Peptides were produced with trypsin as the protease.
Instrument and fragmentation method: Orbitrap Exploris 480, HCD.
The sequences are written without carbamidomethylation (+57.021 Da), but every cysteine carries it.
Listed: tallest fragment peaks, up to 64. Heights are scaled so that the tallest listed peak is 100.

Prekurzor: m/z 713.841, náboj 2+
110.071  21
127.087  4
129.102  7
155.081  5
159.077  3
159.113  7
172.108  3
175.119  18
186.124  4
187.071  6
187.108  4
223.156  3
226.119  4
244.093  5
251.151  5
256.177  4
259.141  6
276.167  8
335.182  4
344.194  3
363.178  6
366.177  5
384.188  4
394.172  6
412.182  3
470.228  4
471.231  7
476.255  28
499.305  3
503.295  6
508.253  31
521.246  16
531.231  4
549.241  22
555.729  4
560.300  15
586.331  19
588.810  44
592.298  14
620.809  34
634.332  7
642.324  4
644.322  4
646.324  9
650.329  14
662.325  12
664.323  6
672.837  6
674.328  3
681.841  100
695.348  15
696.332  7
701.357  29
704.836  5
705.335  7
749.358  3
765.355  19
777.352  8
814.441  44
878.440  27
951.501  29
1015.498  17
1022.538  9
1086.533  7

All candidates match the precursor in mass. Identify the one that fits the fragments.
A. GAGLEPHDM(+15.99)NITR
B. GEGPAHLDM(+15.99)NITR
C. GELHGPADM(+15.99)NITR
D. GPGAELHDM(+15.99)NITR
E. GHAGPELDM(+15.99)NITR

Choice B (GEGPAHLDM(+15.99)NITR). Matched b and y ion counts: 7 for A, 17 for B, 9 for C, 11 for D and 9 for E.

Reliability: 99%
Fragment ions:
175.12  y1
276.17  y2
503.30  y4
650.33  y5
765.36  y6
878.44  y7
1015.50  y8
508.25  y8^2
1086.53  y9
592.30  y10^2
620.81  y11^2
187.07  b2
244.09  b3
412.18  b5
549.24  b6
662.33  b7
777.35  b8
259.14  y2-17
586.33  y5-64
701.36  y6-64
814.44  y7-64
951.50  y8-64
476.26  y8-64^2
1022.54  y9-64
560.30  y10-64^2
588.81  y11-64^2
394.17  b5-18
531.23  b6-18
159.08  a2
384.19  a5
521.25  a6
634.33  a7
749.36  a8
681.84  prec-64^2
704.84  prec-18^2
226.12  int. GPA
363.18  int. GPAH
366.18  int. HLD
110.07  H immonium
705.34  prec-18^2 M+1